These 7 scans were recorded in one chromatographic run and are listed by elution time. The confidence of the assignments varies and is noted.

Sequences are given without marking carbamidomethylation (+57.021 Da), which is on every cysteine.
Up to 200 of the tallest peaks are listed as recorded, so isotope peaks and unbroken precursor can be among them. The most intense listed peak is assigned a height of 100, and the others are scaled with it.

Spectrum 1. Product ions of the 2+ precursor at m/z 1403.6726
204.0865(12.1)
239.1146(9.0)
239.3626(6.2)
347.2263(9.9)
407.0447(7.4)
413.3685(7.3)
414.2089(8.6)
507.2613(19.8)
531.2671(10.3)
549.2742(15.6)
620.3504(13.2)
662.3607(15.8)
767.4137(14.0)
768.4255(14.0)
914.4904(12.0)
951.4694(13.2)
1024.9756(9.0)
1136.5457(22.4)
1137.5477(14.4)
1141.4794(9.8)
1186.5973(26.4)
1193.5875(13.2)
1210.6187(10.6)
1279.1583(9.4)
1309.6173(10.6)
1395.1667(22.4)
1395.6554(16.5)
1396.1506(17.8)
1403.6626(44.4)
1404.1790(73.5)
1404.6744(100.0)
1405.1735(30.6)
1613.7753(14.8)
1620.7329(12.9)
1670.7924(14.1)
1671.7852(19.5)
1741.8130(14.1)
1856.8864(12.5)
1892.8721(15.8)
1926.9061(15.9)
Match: HTGPGVLSMANAGPNTN[+0.9840]GSQFFLCTVK, 95%
Annotation:
239.1146 → b2
347.2263 → y3
507.2613 → y4
531.2671 → b6-18
549.2742 → b6
620.3504 → y5
662.3607 → b7
767.4137 → y6
914.4904 → y7
951.4694 → b10
1136.5457 → b12
1137.5477 → b12 13C
1186.5973 → y10
1193.5875 → b13
1395.1667 → prec-17^2
1403.6626 → prec^2
1613.7753 → y14
1620.7329 → b17
1670.7924 → y15
1671.7852 → y15 13C
1741.8130 → y16
1892.8721 → b20
1926.9061 → y18

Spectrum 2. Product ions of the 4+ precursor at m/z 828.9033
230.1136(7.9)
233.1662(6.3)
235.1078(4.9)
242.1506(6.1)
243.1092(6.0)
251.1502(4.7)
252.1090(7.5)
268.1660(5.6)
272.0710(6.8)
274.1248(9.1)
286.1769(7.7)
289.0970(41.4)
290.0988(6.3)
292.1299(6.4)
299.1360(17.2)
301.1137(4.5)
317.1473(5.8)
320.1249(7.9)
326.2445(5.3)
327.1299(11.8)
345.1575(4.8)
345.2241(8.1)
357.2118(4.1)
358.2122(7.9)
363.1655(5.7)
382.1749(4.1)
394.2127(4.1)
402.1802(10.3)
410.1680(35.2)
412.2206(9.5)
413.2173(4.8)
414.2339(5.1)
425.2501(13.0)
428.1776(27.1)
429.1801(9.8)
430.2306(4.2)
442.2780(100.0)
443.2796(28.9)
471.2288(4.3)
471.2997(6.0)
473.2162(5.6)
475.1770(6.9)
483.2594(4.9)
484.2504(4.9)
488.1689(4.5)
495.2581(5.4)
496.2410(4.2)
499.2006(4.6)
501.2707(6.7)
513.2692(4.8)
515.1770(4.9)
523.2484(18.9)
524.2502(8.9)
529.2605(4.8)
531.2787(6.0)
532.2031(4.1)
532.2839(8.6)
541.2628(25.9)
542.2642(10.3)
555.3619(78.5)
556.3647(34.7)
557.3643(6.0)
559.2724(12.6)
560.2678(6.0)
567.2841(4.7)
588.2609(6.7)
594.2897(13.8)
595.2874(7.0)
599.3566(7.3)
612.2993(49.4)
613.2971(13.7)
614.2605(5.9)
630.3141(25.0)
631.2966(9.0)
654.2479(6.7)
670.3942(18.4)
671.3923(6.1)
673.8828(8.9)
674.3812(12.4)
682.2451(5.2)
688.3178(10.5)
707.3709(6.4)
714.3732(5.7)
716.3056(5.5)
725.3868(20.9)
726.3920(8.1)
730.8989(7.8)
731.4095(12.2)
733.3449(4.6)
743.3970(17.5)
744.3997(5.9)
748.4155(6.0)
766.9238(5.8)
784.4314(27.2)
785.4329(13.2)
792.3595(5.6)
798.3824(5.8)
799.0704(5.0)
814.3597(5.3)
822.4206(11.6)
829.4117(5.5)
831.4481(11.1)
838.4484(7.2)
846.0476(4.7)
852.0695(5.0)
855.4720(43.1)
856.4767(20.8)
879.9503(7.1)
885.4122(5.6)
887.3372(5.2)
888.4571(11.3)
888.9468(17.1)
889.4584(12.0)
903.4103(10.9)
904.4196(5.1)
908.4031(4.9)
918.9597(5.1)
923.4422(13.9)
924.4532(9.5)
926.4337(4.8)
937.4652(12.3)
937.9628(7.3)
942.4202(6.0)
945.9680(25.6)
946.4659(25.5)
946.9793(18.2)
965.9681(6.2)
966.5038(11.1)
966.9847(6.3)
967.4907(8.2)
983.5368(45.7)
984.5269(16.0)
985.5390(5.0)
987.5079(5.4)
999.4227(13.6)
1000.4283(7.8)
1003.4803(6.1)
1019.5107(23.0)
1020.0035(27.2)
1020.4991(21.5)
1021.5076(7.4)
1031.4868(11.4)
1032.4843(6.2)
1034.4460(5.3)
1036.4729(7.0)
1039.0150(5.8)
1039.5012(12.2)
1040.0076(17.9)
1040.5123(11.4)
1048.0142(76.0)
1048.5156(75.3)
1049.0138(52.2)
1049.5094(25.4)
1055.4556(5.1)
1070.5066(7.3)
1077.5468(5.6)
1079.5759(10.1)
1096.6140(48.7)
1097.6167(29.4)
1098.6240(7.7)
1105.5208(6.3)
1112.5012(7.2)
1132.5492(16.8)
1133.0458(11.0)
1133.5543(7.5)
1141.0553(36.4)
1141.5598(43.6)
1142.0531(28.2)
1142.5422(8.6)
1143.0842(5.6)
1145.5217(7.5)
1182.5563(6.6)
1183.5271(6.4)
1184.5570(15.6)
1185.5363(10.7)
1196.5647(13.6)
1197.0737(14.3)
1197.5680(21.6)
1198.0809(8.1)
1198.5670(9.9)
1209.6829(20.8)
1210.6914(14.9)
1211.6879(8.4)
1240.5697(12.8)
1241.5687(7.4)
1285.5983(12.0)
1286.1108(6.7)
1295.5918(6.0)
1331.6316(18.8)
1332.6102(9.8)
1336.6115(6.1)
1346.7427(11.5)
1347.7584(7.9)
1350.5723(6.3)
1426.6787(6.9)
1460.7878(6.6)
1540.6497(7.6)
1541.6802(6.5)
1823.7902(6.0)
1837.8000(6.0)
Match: ESGATLAICQWGFDDEANHLLQANDLPAVR selected as M+1, 99%
Annotation:
230.1136 → int GAT
242.1506 → int LQ
251.1502 → int HL
252.1090 → int NH
268.1660 → int PAV
274.1248 → int IC
286.1769 → int ATL
289.0970 → int CQ
290.0988 → int CQ 13C
301.1137 → int AND
317.1473 → int SGAT
320.1249 → int GFD
327.1299 → b4-18
345.1575 → int AIC
345.2241 → y3
357.2118 → int ATLA
402.1802 → int ICQ
425.2501 → y4-17
428.1776 → b5-18
429.1801 → b5-18 13C
442.2780 → y4
443.2796 → y4 13C
473.2162 → int AICQ
475.1770 → int CQW
483.2594 → y9-18^2
531.2787 → a6
532.2839 → a6 13C
541.2628 → b6-18
542.2642 → b6-18 13C
555.3619 → y5
556.3647 → y5 13C
557.3643 → y5 13C2
559.2724 → b6
588.2609 → int ICQW
612.2993 → b7-18
613.2971 → b7-18 13C
630.3141 → b7
670.3942 → y6
671.3923 → y6 13C
673.8828 → y12^2
674.3812 → y12^2 13C
725.3868 → b8-18
726.3920 → b8-18 13C
730.8989 → y13^2
743.3970 → b8
744.3997 → b8 13C
784.4314 → y7
785.4329 → y7 13C
822.4206 → y15-17^2
838.4484 → y8-17
855.4720 → y8
856.4767 → y8 13C
879.9503 → y16-17^2
885.4122 → b9-18
888.4571 → y16^2
903.4103 → b9
904.4196 → b9 13C
937.4652 → y17-17^2
937.9628 → y17-17^2 13C
945.9680 → y17^2
946.4659 → y17^2 13C
966.5038 → y9-17
983.5368 → y9
1019.5107 → y18^2
1020.0035 → y18^2 13C
1020.4991 → y18^2 13C2
1031.4868 → b10
1032.4843 → b10 13C
1039.0150 → y19-18^2
1039.5012 → y19-17^2
1040.0076 → y19-17^2 13C
1040.5123 → y19-17^2 13C2
1048.0142 → y19^2
1048.5156 → y19^2 13C
1049.0138 → y19^2 13C2
1049.5094 → y19^2 13C3
1079.5759 → y10-17
1096.6140 → y10
1097.6167 → y10 13C
1098.6240 → y10 13C2
1132.5492 → y20-17^2
1133.0458 → y20-17^2 13C
1133.5543 → y20-17^2 13C2
1141.0553 → y20^2
1141.5598 → y20^2 13C
1142.0531 → y20^2 13C2
1196.5647 → y21-17^2
1197.0737 → y21-17^2 13C
1197.5680 → y21-17^2 13C2
1209.6829 → y11
1210.6914 → y11 13C
1211.6879 → y11 13C2
1346.7427 → y12
1460.7878 → y13

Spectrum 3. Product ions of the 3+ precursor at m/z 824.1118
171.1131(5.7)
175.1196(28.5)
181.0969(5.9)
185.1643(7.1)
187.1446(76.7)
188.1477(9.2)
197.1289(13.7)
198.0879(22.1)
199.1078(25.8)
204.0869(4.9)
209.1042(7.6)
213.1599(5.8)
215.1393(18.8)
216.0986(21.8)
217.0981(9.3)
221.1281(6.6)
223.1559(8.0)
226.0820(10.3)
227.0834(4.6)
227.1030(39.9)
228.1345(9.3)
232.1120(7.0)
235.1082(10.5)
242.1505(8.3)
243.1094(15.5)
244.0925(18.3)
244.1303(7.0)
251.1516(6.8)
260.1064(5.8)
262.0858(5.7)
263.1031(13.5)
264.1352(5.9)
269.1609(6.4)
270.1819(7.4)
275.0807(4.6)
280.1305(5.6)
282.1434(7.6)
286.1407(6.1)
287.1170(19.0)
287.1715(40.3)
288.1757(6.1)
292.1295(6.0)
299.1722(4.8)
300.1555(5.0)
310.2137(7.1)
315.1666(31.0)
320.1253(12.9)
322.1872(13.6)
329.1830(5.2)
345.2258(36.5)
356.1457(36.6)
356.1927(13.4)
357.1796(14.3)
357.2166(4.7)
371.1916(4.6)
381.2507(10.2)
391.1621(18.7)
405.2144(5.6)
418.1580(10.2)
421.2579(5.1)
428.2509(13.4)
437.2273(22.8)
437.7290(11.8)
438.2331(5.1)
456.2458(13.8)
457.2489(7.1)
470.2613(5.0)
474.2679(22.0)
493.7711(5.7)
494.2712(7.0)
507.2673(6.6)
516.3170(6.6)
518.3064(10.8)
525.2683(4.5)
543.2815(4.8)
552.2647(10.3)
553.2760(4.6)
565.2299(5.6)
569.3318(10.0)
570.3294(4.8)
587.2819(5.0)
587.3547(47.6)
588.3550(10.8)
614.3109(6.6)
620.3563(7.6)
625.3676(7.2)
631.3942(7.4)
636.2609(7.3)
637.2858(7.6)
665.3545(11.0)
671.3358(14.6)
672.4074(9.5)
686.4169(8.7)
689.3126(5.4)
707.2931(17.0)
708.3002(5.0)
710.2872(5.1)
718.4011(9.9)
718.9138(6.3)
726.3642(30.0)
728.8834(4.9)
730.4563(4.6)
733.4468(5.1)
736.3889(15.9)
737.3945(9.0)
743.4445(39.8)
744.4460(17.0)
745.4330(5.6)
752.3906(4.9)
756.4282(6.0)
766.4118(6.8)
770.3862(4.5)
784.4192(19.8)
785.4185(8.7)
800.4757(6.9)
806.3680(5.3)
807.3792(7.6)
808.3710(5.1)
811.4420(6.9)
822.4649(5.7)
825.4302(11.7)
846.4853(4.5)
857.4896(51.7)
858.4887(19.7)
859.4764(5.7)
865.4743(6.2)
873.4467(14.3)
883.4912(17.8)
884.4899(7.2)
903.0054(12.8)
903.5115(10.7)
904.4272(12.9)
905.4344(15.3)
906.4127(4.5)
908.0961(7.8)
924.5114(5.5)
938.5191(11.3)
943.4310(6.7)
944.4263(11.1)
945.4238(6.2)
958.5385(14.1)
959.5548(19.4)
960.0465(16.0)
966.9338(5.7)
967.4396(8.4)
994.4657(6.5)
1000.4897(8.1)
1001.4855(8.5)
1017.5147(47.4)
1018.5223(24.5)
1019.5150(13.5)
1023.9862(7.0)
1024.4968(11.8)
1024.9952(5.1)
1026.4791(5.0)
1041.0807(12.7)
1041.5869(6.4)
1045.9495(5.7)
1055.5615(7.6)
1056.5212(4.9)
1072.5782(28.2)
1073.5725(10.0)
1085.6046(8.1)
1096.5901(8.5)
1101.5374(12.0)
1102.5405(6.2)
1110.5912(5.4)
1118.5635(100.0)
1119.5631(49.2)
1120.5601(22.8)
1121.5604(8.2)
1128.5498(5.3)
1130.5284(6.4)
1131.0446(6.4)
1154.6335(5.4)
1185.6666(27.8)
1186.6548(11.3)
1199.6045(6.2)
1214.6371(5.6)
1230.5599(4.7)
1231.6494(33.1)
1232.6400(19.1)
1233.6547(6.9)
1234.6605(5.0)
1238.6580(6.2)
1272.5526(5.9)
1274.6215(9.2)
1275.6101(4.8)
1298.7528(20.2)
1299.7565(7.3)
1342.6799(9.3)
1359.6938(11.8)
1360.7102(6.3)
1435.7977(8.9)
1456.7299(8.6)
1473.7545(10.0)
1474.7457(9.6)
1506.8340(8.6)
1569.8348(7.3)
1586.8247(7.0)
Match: ASGVIDAGLVLNQLTCNGVLEGIR selected as M+1, 99%
Annotation:
175.1196 → y1
198.0879 → b3-18
216.0986 → b3
242.1505 → int AGL
244.0925 → int DAG
244.1303 → int SGV
270.1819 → int GVI
287.1715 → a4
288.1757 → a4 13C
300.1555 → int IDA
315.1666 → b4
345.2258 → y3
356.1927 → int LNQ
357.1796 → int IDAG
357.2166 → int SGVI
428.2509 → b5
474.2679 → y4
525.2683 → b6-18
543.2815 → b6
587.3547 → y5
588.3550 → y5 13C
614.3109 → b7
671.3358 → b8
686.4169 → y6
743.4445 → y7
744.4460 → y7 13C
756.4282 → a9
766.4118 → b9-18
784.4192 → b9
785.4185 → b9 13C
857.4896 → y8
858.4887 → y8 13C
865.4743 → b10-18
883.4912 → b10
884.4899 → b10 13C
1000.4897 → y9-17
1001.4855 → y9-17 13C
1017.5147 → y9
1018.5223 → y9 13C
1101.5374 → y10-17
1102.5405 → y10-17 13C
1118.5635 → y10
1119.5631 → y10 13C
1120.5601 → y10 13C2
1121.5604 → y10 13C3
1214.6371 → y11-17
1231.6494 → y11
1342.6799 → y12-17
1359.6938 → y12
1435.7977 → b15-17
1456.7299 → y13-17
1473.7545 → y13
1474.7457 → y13 13C
1586.8247 → y14

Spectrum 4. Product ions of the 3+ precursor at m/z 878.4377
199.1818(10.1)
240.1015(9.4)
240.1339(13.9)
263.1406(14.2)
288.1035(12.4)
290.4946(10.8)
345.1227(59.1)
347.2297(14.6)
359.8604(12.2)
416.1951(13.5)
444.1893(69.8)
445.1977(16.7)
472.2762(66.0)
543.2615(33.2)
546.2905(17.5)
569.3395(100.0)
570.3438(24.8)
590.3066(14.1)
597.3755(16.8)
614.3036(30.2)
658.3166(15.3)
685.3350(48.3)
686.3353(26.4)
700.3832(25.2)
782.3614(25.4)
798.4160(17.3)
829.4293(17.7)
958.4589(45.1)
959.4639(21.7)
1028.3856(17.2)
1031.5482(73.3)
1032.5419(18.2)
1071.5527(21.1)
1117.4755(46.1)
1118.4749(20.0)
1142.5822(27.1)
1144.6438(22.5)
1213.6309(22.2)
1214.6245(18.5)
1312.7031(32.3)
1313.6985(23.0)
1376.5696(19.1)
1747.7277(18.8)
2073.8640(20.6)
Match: MVHN[+0.9840]GIEYGDMQLIAEAYHLLSK, 80%
Annotation:
347.2297 → y3
597.3755 → y5
782.3614 → b7
1031.5482 → y9
1117.4755 → b10
1118.4749 → b10 13C
1144.6438 → y10
1376.5696 → b12

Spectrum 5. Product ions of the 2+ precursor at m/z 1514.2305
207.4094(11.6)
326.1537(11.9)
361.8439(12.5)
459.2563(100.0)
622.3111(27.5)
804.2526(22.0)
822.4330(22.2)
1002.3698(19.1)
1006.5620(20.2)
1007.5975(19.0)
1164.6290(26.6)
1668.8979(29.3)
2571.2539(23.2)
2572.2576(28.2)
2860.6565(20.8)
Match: AINSAPSDGGCDDVVFSAVASALSLYPTNK selected as M+1, 60%
Annotation:
459.2563 → y4
622.3111 → y5
822.4330 → y7
1006.5620 → y9
1164.6290 → y11

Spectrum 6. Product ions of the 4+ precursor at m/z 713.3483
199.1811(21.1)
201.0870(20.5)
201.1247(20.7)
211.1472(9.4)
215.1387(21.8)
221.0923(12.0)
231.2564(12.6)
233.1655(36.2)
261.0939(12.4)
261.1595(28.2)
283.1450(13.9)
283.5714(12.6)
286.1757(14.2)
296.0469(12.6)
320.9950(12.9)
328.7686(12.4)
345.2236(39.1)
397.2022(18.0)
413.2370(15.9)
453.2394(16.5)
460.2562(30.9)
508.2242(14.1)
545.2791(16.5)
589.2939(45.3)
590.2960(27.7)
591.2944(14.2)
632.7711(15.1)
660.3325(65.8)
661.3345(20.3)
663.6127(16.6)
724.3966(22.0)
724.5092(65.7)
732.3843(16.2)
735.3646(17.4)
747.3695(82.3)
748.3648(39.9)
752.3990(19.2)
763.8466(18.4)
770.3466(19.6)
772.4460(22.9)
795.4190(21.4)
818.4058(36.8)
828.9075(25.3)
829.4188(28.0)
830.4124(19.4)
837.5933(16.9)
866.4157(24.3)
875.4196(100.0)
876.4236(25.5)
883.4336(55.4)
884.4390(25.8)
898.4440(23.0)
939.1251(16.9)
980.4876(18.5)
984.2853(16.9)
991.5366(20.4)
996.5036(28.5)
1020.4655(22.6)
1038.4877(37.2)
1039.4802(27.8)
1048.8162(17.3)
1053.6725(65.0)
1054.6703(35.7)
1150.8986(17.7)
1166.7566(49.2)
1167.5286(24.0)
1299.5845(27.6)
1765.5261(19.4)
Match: IIGPNAGEMIAEATLAMEYGASAEDVAR, 90%
Annotation:
199.1811 → a2
201.0870 → int AE
215.1387 → int TL
221.0923 → int YG
286.1757 → int ATL
345.2236 → y3
460.2562 → y4
589.2939 → y5
590.2960 → y5 13C
591.2944 → y5 13C2
660.3325 → y6
661.3345 → y6 13C
724.3966 → a8
735.3646 → b8-17
747.3695 → y7
752.3990 → b8
818.4058 → y8
866.4157 → b9-17
875.4196 → y9
876.4236 → y9 13C
883.4336 → b9
884.4390 → b9 13C
996.5036 → b10
1020.4655 → y10-18
1038.4877 → y10
1167.5286 → y11

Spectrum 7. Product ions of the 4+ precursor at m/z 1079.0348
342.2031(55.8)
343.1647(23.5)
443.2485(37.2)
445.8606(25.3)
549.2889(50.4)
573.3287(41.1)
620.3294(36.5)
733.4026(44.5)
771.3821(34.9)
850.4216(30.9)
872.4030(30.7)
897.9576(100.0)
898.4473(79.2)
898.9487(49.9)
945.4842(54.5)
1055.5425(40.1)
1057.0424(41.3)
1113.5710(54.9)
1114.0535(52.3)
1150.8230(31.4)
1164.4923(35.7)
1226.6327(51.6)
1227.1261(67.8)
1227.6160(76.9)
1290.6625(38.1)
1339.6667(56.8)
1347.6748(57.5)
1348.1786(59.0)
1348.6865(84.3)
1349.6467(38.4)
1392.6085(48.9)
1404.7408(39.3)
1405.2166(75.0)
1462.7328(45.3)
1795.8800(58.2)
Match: DLLTADDGANYDQIIEINLDTLTPHVN[+0.9840]GPFTPDLASSIDK, 65%; DLLTADDGANYDQIIEINLDTLTPHVNGPFTPDLASSIDK selected as M+1, 10%
The extra dalton could be deamidation or an isotope peak.
Annotation, taking the likeliest candidate:
342.2031 → b3
343.1647 → int NLD
443.2485 → b4
549.2889 → y5
620.3294 → y6
733.4026 → y7
872.4030 → b9
898.4473 → y17^2
898.9487 → y17^2 13C
945.4842 → y9
1055.5425 → y29^3
1113.5710 → y21^2
1290.6625 → y12
1339.6667 → y25-17^2
1347.6748 → y13
1348.6865 → y13 13C
1392.6085 → b13
1404.7408 → y26^2
1462.7328 → y14
1795.8800 → y17

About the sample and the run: The protease used was trypsin. The fragmentation method was HCD.